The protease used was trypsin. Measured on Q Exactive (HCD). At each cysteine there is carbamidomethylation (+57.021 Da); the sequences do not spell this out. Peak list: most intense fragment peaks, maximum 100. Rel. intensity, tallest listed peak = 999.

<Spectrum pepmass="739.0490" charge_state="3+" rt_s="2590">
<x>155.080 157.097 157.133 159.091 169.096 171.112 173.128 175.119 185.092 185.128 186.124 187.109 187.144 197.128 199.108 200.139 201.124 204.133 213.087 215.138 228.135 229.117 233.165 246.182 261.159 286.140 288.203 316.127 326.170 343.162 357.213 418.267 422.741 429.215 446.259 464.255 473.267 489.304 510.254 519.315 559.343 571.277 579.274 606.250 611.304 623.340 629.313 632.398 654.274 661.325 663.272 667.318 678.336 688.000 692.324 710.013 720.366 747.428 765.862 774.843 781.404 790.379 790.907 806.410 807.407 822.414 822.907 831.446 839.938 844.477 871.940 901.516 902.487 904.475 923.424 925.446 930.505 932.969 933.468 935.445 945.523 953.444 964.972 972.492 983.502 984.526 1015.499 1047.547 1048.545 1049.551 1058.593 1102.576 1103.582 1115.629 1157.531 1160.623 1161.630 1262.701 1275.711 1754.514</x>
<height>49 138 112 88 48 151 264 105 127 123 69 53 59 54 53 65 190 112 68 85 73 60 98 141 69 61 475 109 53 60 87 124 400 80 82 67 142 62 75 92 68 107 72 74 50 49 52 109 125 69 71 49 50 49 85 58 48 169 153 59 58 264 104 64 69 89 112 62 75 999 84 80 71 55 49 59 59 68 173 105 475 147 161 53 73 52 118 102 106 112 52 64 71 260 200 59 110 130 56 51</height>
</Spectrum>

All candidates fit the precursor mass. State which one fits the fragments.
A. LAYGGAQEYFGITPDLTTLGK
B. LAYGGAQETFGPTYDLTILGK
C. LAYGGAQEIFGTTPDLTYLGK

Best fit: A
The b and y ions that match come to 17 for A, 4 for B and 4 for C.

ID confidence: 0.99
Peak labels: 204.133: y2 +GK, 418.267: y4 +TL, 519.315: y5 +T, 632.398: y6 +L, 747.428: y7 +D, 844.477: y8 +P, 422.741: y8(2+), 945.523: y9 +T, 473.267: y9(2+), 1058.593: y10 +I, 1115.629: y11 +G, 1262.701: y12 +F, 185.128: b2 +LA, 661.325: b7, 790.379: b8 +E, 953.444: b9 +Y, 1157.531: b11 +FG, 186.124: y2-H2O, 187.109: y2-NH3, 201.124: y4-NH3(2+), 464.255: y9-H2O(2+), 623.340: y12-NH3(2+), 157.133: a2, 925.446: a9, 326.170: int PDL